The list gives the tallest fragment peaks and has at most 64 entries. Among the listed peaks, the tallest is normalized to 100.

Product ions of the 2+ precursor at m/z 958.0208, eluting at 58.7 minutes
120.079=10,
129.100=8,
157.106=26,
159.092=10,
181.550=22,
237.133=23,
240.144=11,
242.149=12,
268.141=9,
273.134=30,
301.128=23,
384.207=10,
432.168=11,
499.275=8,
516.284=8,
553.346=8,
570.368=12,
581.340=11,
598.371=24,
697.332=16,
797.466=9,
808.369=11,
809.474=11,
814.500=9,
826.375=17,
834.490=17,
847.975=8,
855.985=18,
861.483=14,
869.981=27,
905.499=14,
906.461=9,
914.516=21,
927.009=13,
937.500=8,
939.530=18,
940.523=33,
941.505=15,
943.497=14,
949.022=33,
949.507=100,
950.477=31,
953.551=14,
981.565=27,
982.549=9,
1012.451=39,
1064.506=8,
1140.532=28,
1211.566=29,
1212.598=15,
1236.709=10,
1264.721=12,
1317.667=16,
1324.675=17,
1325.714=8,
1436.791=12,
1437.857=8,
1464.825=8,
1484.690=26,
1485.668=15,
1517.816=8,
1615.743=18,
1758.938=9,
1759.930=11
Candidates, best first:
1. RQLSLPRFPSVSLQEAS, 90%
Modifications: none | Mass error: -2.7 ppm | Share of listed intensity explained: 34% | Backbone bonds with an ion: 6 of 16 | Protein match: Proline-rich protein 4 (PRR4, Q16378) | Taxon: Homo sapiens | Residues whose order the peaks leave open: Q2-L3, S4-L5, P6-R7, F8-E15
Ion assignments: 949.507 is parent-NH3++, 949.022 is parent-H2O++, 981.565 is b8-NH3, 869.981 is b15++, 598.371 is b5, 834.490 is b7-NH3, 1317.667 is y12, 905.499 is b16++, 861.483 is b15-NH3++, 1264.721 is b11-NH3, 570.368 is a5, 1759.930 is y16 isotope, 581.340 is b5-NH3, 120.079 is imm F, 268.141 is b2-NH3, 1758.938 is y16, 1517.816 is y14, 1464.825 is b13-NH3, 1064.506 is y10

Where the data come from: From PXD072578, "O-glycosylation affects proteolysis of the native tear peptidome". Sampled organism(s): Homo sapiens. Sample details: material: tear fluid; extract: endogenous peptides (10 kDa filtrate). These are peptides measured without any protease digest. Recorded with HCD fragmentation (instrument: Orbitrap Eclipse).